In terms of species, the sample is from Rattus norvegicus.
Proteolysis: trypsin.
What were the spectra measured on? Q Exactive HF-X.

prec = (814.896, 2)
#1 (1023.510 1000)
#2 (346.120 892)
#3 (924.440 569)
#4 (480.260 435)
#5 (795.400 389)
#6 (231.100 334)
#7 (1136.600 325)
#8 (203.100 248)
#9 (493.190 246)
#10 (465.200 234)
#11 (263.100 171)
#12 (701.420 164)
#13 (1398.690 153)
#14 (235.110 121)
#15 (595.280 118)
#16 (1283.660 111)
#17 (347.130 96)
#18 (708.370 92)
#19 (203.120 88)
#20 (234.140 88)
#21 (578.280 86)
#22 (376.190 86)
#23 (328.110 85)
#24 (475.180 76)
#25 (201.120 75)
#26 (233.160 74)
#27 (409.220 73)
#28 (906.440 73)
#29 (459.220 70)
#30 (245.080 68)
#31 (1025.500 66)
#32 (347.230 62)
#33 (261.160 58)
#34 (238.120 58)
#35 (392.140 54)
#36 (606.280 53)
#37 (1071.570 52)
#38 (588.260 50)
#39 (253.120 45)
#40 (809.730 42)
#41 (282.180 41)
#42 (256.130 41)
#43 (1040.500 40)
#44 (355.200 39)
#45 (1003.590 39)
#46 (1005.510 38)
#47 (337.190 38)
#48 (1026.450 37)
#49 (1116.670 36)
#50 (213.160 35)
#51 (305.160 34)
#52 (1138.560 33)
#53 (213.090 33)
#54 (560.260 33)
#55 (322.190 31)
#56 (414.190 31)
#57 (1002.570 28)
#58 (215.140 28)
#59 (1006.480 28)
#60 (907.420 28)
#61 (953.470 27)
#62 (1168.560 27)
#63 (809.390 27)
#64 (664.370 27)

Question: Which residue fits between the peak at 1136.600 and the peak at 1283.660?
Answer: The interval measures 147.060 and matches phenylalanine (F), residue mass 147.068.

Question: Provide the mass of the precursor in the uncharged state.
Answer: The expression (m/z − 1.00728) × 2 evaluates to 1627.777 Da.

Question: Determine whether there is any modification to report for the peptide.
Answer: None to report.

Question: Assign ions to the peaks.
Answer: 322.190 -> y2 +FR, 409.220 -> y3 +S, 480.260 -> y4 +A, 595.280 -> y5 +D, 708.370 -> y6 +L, 795.400 -> y7 +S, 924.440 -> y8 +E, 1023.510 -> y9 +V, 1136.600 -> y10 +I, 1283.660 -> y11 +F, 1398.690 -> y12 +D, 231.100 -> b2 +TE, 346.120 -> b3 +D, 493.190 -> b4 +F, 606.280 -> b5 +I, 305.160 -> y2-NH3, 906.440 -> y8-H2O, 907.420 -> y8-NH3, 1005.510 -> y9-H2O, 1006.480 -> y9-NH3, 213.090 -> b2-H2O, 328.110 -> b3-H2O, 475.180 -> b4-H2O, 588.260 -> b5-H2O, 203.100 -> a2, 465.200 -> a4, 578.280 -> a5, 213.160 -> internal-IV, 235.110 -> internal-SF, 261.160 -> internal-FI, 376.190 -> internal-DFI

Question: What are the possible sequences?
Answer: TEDFIVESLDASFR (confident)

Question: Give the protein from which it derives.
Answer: Translocon-associated protein subunit alpha (Ssr1, Q7TPJ0), residues 113 to 126.